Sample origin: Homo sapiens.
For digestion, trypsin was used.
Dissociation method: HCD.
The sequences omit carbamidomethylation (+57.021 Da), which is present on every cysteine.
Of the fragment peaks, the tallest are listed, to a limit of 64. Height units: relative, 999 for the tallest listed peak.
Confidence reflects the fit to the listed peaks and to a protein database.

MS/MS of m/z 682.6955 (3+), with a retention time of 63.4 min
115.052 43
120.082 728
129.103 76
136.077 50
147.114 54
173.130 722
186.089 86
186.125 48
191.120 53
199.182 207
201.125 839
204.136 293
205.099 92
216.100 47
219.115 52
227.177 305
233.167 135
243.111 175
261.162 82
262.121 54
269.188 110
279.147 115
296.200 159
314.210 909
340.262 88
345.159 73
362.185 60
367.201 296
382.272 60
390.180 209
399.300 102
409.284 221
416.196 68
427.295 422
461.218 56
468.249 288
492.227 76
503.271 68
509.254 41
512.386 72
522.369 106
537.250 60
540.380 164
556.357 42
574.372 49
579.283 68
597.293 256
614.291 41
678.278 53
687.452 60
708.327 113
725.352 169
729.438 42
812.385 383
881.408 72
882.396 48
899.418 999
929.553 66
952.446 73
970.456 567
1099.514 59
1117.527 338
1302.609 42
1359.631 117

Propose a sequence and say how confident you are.
SLLLLFGGQFASSQETYGK
Conf.: 0.99
Alternative assignments: none close

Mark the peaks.
int. GG: 115.052
Imm-F: 120.082
y1-H2O: 129.103
Imm-Y: 136.077
y1: 147.114
a2: 173.130
int. GQ: 186.089
y2-H2O: 186.125
int. FA-CO: 191.120
int. LL-CO: 199.182
b2: 201.125
y2: 204.136
int. FG: 205.099
int. SQ: 216.100
int. FA: 219.115
int. LL: 227.177
int. LF-CO: 233.167
int. GGQ: 243.111
int. LF: 261.162
int. FGG: 262.121
b3-H2O: 296.200
b3: 314.210
int. LLL: 340.262
y3: 367.201
int. FGGQ: 390.180
a4: 399.300
b4-H2O: 409.284
b4: 427.295
y4: 468.249
a5: 512.386
b5-H2O: 522.369
b5: 540.380
y5-H2O: 579.283
y5: 597.293
y11-H2O++: 614.291
b6: 687.452
y6-NH3: 708.327
y6: 725.352
y7: 812.385
y8-H2O: 881.408
y8-NH3: 882.396
y8: 899.418
b9: 929.553
y9-H2O: 952.446
y9: 970.456
y10-H2O: 1099.514
y10: 1117.527
y12: 1302.609
y13: 1359.631